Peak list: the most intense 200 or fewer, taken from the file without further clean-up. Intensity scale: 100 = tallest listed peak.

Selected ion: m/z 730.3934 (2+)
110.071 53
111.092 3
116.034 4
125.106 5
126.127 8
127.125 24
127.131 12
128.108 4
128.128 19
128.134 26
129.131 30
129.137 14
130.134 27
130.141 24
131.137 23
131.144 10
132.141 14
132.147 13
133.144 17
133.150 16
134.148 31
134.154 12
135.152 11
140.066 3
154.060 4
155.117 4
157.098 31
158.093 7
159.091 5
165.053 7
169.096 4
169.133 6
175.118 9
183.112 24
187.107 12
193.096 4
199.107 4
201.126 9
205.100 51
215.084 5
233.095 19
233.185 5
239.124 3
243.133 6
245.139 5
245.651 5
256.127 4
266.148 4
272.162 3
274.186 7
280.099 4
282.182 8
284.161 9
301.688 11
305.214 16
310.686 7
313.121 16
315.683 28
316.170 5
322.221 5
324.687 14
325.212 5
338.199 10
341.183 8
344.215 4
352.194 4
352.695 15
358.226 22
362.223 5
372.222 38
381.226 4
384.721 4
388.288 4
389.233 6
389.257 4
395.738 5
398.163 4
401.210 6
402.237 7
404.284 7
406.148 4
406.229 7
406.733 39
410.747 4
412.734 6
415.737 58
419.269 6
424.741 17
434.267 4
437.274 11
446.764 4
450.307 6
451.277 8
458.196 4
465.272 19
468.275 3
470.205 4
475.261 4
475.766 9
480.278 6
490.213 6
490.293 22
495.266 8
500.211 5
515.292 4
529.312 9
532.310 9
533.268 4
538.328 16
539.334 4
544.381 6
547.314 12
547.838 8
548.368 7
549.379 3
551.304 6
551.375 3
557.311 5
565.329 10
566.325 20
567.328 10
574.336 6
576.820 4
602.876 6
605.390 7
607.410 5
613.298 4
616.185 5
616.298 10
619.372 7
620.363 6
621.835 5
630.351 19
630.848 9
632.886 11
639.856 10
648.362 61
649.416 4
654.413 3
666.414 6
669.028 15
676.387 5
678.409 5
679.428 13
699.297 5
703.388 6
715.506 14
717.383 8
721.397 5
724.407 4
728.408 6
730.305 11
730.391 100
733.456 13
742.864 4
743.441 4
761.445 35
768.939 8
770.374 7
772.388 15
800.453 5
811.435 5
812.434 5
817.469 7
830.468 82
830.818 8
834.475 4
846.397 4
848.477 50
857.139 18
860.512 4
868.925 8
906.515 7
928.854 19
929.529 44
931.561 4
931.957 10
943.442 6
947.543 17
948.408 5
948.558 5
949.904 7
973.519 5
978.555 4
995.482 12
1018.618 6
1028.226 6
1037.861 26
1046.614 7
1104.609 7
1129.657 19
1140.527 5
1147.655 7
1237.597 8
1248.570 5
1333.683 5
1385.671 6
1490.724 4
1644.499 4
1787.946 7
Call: [TMTpro]-GQGTLSVVTMY (confidence 99%)
Elemental formula: C58[13C]7H107N13[15N]2O20S; Theoretical neutral mass: 1458.7713 Da; Error: +0.6 ppm; Bond coverage: 8 of 10; Cleavage: one end was not made by the enzyme; Residues whose order the peaks leave open: G1-Q2, M10-Y11
Interpreted peaks: parent 2+ 730.391, b6-H2O 830.468, b4 648.362, b6 848.477, b7-H2O 929.529, b5 761.445, reporter 134.148, reporter 129.131, reporter 130.134, reporter 128.134, reporter 127.125, reporter 130.141, reporter 131.137, b2 490.293, reporter 128.128, b9-H2O 1129.657, b4-H2O 630.351, reporter 133.144, b7 947.543, y2 313.121, intact tag 305.214, reporter 133.150, reporter 132.141, reporter 129.137, reporter 132.147, reporter 134.154, b3 547.314, reporter 127.131, reporter 135.152, reporter 131.144, reporter 126.127, b9 1147.655, b8 1046.614, a8 1018.618, a4 620.363, b5-H2O 743.441

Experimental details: Species of origin: Homo sapiens. Conditions of this sample: run type: fraction series; material: spinal cord tissue; extract: high-pH reversed-phase peptide fraction; fraction: 87. The peptides come from proteins digested with trypsin. The spectra come from Orbitrap Astral, and fragmentation was by HCD.